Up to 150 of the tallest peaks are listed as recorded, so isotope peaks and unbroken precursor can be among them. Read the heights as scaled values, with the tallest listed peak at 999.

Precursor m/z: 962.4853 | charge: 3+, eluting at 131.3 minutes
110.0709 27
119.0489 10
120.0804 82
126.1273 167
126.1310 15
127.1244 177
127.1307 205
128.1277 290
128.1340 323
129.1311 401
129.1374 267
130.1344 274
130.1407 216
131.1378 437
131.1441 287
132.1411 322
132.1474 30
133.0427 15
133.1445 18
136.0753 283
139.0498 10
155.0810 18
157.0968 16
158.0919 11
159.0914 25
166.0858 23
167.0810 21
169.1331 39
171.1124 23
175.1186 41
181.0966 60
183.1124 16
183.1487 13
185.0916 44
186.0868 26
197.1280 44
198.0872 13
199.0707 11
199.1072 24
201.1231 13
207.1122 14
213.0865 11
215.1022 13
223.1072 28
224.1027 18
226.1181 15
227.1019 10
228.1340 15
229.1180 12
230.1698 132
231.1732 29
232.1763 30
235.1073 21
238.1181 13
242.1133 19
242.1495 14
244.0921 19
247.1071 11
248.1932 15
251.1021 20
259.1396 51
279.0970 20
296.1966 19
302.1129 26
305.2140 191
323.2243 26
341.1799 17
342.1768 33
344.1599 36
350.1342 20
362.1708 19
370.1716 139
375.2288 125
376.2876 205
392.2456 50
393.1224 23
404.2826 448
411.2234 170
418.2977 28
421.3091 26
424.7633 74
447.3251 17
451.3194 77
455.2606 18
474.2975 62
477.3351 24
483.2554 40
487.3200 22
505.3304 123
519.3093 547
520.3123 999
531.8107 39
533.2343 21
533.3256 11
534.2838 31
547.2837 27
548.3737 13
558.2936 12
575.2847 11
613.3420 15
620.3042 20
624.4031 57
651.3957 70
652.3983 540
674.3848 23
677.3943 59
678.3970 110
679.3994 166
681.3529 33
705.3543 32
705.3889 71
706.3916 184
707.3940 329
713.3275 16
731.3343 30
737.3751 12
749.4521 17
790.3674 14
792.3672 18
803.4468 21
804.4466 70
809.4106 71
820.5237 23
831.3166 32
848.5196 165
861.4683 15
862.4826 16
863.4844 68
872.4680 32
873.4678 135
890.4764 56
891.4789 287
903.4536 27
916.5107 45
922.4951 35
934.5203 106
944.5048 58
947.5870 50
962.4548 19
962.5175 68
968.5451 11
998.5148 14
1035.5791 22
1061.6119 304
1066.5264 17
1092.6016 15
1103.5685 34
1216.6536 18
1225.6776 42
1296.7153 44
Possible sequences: {"[+304.2071]-SLFPVVDYAYC[+57.0215]SIPTYPSGQIGF": "99%"}
Modified residues: a TMTpro tag on the N-terminus and carbamidomethylation on C11; Calculated mass: 2884.4318 Da; Matched intensity: 42%; Backbone bonds with an ion: 12 of 22; Source protein: Spermidine synthase (Srm, Q64674); Organism: Mus musculus; Observed mass: 2884.434 Da; Termini: one end was not made by the enzyme
Peak assignments: 120.0804 = Imm-F | 126.1273 = tag reporter | 126.1310 = tag reporter | 127.1244 = tag reporter | 127.1307 = tag reporter | 128.1277 = tag reporter | 128.1340 = tag reporter | 129.1311 = tag reporter | 129.1374 = tag reporter | 130.1344 = tag reporter | 130.1407 = tag reporter | 131.1378 = tag reporter | 131.1441 = tag reporter | 132.1411 = tag reporter | 132.1474 = tag reporter | 133.0427 = Imm-C(cam) | 133.1445 = tag reporter | 136.0753 = Imm-Y | 166.0858 = y1 | 223.1072 = y2 | 305.2140 = tag ion | 392.2456 = b1 | 477.3351 = a2 | 487.3200 = b2-H2O | 505.3304 = b2 | 624.4031 = a3 | 652.3983 = b3 | 705.3543 = y7 | 749.4521 = b4 | 820.5237 = a5 | 848.5196 = b5 | 947.5870 = b6 | 1066.5264 = y10 | 1225.6776 = b8 | 1296.7153 = b9

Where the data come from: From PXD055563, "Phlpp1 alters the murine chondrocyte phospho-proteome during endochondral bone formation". The sample material stems from Mus musculus. Conditions of this sample: material: chondrocytes; extract: total protein (unenriched); fraction: 05. Digestion of the proteins employed trypsin. What were the spectra measured on? Orbitrap Fusion Lumos.